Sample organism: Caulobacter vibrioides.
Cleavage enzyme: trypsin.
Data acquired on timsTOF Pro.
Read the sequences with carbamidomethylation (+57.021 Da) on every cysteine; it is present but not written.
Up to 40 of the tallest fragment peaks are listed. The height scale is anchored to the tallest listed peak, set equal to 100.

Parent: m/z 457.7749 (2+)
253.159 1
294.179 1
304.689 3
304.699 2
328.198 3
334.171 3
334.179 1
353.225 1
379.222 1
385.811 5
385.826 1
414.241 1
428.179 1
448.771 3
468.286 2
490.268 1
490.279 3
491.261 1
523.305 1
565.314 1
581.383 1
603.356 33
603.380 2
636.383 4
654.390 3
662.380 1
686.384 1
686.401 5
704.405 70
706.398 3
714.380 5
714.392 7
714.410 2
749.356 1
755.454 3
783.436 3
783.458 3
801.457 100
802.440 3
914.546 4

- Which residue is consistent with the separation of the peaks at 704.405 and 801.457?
  gap=97.052; residue=proline (P); residue mass=97.053

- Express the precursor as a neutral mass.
  It comes to 913.535 Da, via (m/z − 1.00728) × 2.

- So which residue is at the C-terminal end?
  Phenylalanine, symbol F.

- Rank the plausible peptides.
  IPTLRPAF (confident, 99%)

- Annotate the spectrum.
  294.179 b3-H2O | 334.179 y3 | 448.771 precursor-H2O++ | 490.279 y4 | 581.383 b5 | 603.356 y5 | 636.383 internal-PTLRPA | 686.401 y6-H2O | 704.405 y6 | 783.458 y7-H2O | 801.457 y7 | 914.546 precursor

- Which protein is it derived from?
  Acetyl-CoA acetyltransferase (B7Z12_03715, A0A258DDL5), residues 231 to 238; number of other genes with the same peptide: 1.

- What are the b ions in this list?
  b5.